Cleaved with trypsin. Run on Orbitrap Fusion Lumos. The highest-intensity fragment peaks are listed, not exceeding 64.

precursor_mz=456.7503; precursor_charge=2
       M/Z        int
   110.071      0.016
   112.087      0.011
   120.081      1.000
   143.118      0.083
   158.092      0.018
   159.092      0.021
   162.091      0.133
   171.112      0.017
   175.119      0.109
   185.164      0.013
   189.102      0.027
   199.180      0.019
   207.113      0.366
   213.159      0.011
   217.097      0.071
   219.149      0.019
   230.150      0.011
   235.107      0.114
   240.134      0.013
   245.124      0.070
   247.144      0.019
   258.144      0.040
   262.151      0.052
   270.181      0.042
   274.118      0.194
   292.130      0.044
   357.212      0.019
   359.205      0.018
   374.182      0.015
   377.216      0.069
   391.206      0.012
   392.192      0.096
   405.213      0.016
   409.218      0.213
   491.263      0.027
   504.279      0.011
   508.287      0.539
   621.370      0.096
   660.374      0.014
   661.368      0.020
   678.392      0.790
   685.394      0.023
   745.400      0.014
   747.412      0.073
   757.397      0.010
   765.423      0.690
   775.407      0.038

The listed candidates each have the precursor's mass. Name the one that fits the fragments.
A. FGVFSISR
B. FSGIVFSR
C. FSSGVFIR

Chosen: B (FSGIVFSR). Match counts for b and y ions: 3 for A, 11 for B and 4 for C.

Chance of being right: 99%
Fragment assignments: {"imm(R-17)": 112.087, "imm(F)": 120.081, "internal GI-28": 143.118, "y1-17": 158.092, "internal GI": 171.112, "y1": 175.119, "internal IV-28": 185.164, "a2": 207.113, "internal IV": 213.159, "b2-18": 217.097, "internal VF-28": 219.149, "b2": 235.107, "internal SGI-18": 240.134, "y2-17": 245.124, "internal VF": 247.144, "internal SGI": 258.144, "y2": 262.151, "internal GIV": 270.181, "b3-18": 274.118, "b3": 292.130, "internal SGIV": 357.212, "a4": 377.216, "y3-18": 391.206, "y3-17": 392.192, "b4": 405.213, "y3": 409.218, "y4-17": 491.263, "b5": 504.279, "y4": 508.287, "y5": 621.370, "y6-17": 661.368, "y6": 678.392, "y7-18": 747.412, "y7": 765.423}